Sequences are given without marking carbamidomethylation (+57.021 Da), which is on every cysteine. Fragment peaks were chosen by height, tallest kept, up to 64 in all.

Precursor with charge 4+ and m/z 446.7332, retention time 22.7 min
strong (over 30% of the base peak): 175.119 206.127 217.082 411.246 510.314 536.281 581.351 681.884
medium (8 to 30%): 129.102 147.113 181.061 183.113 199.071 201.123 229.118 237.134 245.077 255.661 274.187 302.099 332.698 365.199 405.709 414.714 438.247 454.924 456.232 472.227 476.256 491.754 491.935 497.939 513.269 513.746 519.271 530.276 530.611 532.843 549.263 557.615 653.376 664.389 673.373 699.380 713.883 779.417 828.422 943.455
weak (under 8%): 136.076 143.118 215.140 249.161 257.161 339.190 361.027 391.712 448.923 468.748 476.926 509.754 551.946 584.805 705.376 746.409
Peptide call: LDEGLRKEDM(+15.99)AVHVR
Reliability: firm
Modifications: oxidation on M10
Calculated mass: 1782.9047 Da
Matched intensity: 48%
Cleavages seen: 8 of 14
Source protein: E3 ubiquitin-protein ligase HUWE1 (HUWE1, Q7Z6Z7)
Position in protein: 4008-4022
Organism: Homo sapiens
Measured neutral mass: 1782.904 Da
Stretches of unproven order: G4-M10
Annotation: 175.12 = y1, 201.12 = a2, 206.13 = y3^2, 229.12 = b2, 255.66 = y4^2, 257.16 = y2-17, 274.19 = y2, 302.10 = DEG internal, 411.25 = y3, 476.26 = y12^3, 510.31 = y4, 519.27 = y13^3, 557.62 = y14^3, 581.35 = y5, 664.39 = y6-64, 681.88 = y12-64^2, 705.38 = y12-17^2, 713.88 = y12^2, 779.42 = y7-64

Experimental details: The sample comes from Homo sapiens. Enzymatic digestion was performed using trypsin. How were the ions fragmented? By HCD.